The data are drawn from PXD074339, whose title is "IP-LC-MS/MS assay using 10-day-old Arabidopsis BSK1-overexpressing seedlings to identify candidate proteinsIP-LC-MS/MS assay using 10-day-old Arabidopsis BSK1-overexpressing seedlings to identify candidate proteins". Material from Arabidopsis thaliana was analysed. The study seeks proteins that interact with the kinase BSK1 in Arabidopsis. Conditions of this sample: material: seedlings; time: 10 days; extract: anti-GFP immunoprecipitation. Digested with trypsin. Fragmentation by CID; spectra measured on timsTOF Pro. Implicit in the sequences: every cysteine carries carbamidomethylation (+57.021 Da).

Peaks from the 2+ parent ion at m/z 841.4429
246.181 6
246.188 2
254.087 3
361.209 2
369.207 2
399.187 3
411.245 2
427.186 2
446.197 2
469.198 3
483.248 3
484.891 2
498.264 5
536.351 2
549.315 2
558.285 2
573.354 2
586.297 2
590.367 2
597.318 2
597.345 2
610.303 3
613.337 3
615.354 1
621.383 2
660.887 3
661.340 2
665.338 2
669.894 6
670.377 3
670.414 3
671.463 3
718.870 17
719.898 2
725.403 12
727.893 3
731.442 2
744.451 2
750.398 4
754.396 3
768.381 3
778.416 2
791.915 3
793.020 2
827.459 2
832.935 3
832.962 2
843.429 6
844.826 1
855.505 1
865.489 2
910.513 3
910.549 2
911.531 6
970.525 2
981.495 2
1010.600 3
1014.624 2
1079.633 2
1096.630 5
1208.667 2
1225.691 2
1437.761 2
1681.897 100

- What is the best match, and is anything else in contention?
  VEDLESVGKGAVHDVK [near certain, 99%]

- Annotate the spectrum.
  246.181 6 y2
246.188 2 none
254.087 3 none
361.209 2 y3
369.207 2 none
399.187 3 none
411.245 2 none
427.186 2 none
446.197 2 none
469.198 3 none
483.248 3 none
484.891 2 none
498.264 5 y4
536.351 2 none
549.315 2 none
558.285 2 none
573.354 2 none
586.297 2 none
590.367 2 none
597.318 2 none
597.345 2 y5
610.303 3 none
613.337 3 y12(2+)
615.354 1 none
621.383 2 none
660.887 3 none
661.340 2 b13(2+)
665.338 2 none
669.894 6 none
670.377 3 none
670.414 3 none
671.463 3 none
718.870 17 y14-NH3(2+)
719.898 2 none
725.403 12 y7
727.893 3 none
731.442 2 none
744.451 2 none
750.398 4 none
754.396 3 none
768.381 3 b15(2+)
778.416 2 none
791.915 3 y15(2+)
793.020 2 none
827.459 2 none
832.935 3 precursor-NH3(2+)
832.962 2 none
843.429 6 none
844.826 1 none
855.505 1 none
865.489 2 none
910.513 3 y9
910.549 2 none
911.531 6 none
970.525 2 none
981.495 2 none
1010.600 3 none
1014.624 2 none
1079.633 2 none
1096.630 5 y11
1208.667 2 none
1225.691 2 none
1437.761 2 none
1681.897 100 none